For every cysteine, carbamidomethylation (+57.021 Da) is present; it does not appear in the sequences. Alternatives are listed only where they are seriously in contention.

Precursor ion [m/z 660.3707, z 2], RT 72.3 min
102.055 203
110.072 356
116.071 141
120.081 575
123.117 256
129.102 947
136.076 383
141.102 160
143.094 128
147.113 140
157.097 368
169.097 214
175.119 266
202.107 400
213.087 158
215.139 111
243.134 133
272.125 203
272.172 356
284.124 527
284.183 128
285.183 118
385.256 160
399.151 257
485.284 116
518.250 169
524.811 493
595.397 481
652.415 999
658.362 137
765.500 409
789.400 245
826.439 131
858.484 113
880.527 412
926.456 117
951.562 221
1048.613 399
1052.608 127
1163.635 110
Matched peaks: y1 +R (175.12); y2 +P (272.17); y3 +L (385.26); y5 +PI (595.40); y6 +G (652.42); y7 +L (765.50); y8 +D (880.53); y9 +A (951.56); y10 +P (1048.61); y10 2+ (524.81); y11 +D (1163.64); b2 +GV (157.10); b3 +D (272.13); a2 (129.10); int. PA-CO (141.10); int. PA (169.10); int. DP (213.09); int. DPA (284.12); int. DPAD (399.15)
Proposed peptide: GVDPADLGPILPR
Est. probability: 0.99
Other candidates: none
Precursor error: +1.8 ppm; Matched intensity: 63%; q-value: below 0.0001; Source protein: Pheophorbide a oxygenase, putative chloroplast (PAO2, D7FSH5); Species: Ectocarpus siliculosus; Precursor neutral mass: 1318.727 Da

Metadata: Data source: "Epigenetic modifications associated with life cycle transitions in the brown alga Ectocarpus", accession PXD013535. Sampled organism(s): Ectocarpus siliculosus. The sample: strain: Ec32; material: histones from isolated nuclei; extract: acid-extracted histones, SDS-PAGE gel band, protease digest. The proteins were cleaved with trypsin. Instrument used: Q Exactive HF-X. Fragmentation used: HCD.